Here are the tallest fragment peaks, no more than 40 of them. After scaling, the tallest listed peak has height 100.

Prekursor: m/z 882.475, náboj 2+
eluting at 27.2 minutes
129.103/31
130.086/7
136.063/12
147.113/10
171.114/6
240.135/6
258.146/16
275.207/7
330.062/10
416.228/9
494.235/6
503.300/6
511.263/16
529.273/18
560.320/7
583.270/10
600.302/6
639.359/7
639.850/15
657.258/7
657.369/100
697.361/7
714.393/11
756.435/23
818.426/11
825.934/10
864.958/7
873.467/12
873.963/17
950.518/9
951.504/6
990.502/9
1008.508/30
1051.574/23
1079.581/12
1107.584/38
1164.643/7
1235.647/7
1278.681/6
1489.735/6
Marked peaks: 147.113 is y1+, 275.207 is y2+, 503.300 is y5+, 560.320 is y6+, 657.369 is y7+, 756.435 is y8+, 950.518 is y9+, 1051.574 is y10+, 1164.643 is y11+, 1278.681 is y12+, 639.850 is y12++, 697.361 is y13++, 825.934 is y16++, 171.114 is b2+, 258.146 is b3+, 600.302 is b6+, 1008.508 is b9+, 1107.584 is b10+, 1489.735 is b15+, 129.103 is y1-H2O+, 130.086 is y1-NH3+, 240.135 is b3-H2O+, 583.270 is b6-NH3+, 990.502 is b9-H2O+, 1079.581 is a10+, 873.467 is p-H2O++, 873.963 is p-NH3++, 511.263 is PGGGNK internal
Candidate sequences: {"IGSLDNITH[+57.0215]VPGGGNKK": 0.90}
Modified residues: carbamidomethylation on H9 | Explained intensity: 80% | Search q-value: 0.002 | Neutral mass: 1762.935 Da

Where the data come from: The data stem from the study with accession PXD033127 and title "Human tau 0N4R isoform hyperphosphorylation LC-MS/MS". Species sampled: Homo sapiens. Conditions of this sample: material: recombinant tau 0N4R protein; genotype: wild type tau; treatment: PKA then GSK-3beta phosphorylation. Cleaved with trypsin. Tandem mass spectra were obtained on Q Exactive.